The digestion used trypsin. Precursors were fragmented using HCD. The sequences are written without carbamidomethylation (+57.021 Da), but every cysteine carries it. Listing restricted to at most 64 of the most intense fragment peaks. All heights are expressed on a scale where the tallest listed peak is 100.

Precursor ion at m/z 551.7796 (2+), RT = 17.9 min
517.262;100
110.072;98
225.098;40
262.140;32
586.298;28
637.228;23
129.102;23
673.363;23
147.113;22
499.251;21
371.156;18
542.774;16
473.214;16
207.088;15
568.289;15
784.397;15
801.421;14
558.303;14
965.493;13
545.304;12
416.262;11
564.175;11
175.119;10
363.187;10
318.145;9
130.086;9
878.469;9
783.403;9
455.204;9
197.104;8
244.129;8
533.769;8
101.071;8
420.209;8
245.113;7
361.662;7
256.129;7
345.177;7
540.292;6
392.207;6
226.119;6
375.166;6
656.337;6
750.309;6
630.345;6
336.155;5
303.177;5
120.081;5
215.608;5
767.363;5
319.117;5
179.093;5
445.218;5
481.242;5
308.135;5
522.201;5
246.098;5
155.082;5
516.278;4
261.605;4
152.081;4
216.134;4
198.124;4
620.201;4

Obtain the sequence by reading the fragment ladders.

Taking the precursor at m/z 551.7796 with its charge of 2+, we get a neutral mass of 1101.545 Da.

y ladder (C-terminus first), start = water + proton (19.018):
y1 147.113: +128.095 = K
y2 262.140: +115.027 = maybe D
y3 363.187: +101.047 = T
y4 420.209: +57.022 = G
y5 517.262: +97.053 = P
y6 630.345: +113.083 = L/I
y8 878.469: +248.124 = a gap (could be F + T, in either order)
y9 965.493: +87.024 = S
Mass difference, last y ion to MH+: 137.06 = H

b ions in order from the N-terminus, measured from a proton (1.007):
b2 225.098: +224.091 = a gap (could be H + S, in either order)
b4 473.214: +248.116 = a gap (could be F + T, in either order)
b5 586.298: +113.084 = L/I

These steps get as far as HS{248.116}LPGT{115.027}K, leaving the gaps open. L is written for L/I.

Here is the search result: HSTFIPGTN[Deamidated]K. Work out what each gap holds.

248.116: TF, 248.116 by calculation
115.027: N[Deamidated], 115.027 by calculation
Calculated mass 1101.545 Da; observed 1101.545 Da.

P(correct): 0.99
Assigned peaks: 147.113 (y1), 262.140 (y2), 363.187 (y3), 420.209 (y4), 517.262 (y5), 630.345 (y6), 878.469 (y8), 965.493 (y9), 225.098 (b2), 473.214 (b4), 586.298 (b5), 129.102 (y1-H2O), 130.086 (y1-NH3), 244.129 (y2-H2O), 245.113 (y2-NH3), 345.177 (y3-H2O), 499.251 (y5-H2O), 207.088 (b2-H2O), 308.135 (b3-H2O), 455.204 (b4-H2O), 568.289 (b5-H2O), 197.104 (a2), 445.218 (a4), 558.303 (a5), 542.774 (p-H2O 2+), 155.082 (int(PG)), 256.129 (int(PGT)), 318.145 (int(STF-H2O)), 336.155 (int(STF)), 371.156 (int(PGTN[Deamidated])), 110.072 (immonium H), 120.081 (immonium F)